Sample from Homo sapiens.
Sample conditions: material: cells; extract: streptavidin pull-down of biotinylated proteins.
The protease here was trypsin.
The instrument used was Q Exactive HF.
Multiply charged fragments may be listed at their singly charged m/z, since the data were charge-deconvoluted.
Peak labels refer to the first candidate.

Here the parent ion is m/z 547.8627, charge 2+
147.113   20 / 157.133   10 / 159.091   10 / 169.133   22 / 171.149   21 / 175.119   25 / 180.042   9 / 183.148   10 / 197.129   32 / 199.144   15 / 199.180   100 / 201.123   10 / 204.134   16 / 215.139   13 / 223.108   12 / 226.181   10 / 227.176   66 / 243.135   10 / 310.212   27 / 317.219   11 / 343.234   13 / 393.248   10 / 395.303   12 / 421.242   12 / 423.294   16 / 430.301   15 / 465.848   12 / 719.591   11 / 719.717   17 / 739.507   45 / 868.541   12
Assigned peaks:
y1	147.113
y2	204.134
y3	317.219
y4	430.301
y7	739.507
b2	227.176
a2	199.180
int PV-CO	169.133
int PV	197.129
int LE-CO	215.139
int LE	243.135
int PVL	310.212
int PVLL	423.294
Sequences that fit:
1. LLEPVLLLGK [confident, 99%]
Modified residues: none
Elemental formula: C53H95N11O13
Monoisotopic mass: 1093.7111 Da
Share of listed intensity explained: 63%
Cleavages seen: 6 of 9
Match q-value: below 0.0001
Taxon: Homo sapiens
Observed mass: 1093.711 Da